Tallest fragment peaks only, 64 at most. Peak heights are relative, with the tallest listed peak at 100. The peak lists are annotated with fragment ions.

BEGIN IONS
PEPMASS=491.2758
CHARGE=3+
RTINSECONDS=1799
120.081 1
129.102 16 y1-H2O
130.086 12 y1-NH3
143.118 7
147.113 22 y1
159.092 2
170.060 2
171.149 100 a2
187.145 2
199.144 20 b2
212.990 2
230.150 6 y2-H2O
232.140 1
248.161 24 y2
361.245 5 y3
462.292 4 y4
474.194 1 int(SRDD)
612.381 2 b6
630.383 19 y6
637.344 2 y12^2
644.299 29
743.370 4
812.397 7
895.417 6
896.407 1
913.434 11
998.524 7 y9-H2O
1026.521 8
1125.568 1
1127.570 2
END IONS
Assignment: VVGISRDDPATLTK
P(correct): 99%
Mods: none | Elemental formula: C63H110N18O22 | Monoisotopic mass: 1470.8042 Da | Error: +0.9 ppm | Explained intensity: 74% | Cleavages seen: 7 of 13 | Observed mass: 1470.806 Da | Order taken from the database: G3-R6, P9-A10

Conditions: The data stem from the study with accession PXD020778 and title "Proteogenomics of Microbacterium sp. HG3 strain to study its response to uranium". The sample was sourced from Microbacterium sp. Sample details: strain: HG3. Digestion enzyme: trypsin. Instrument | Q Exactive HF.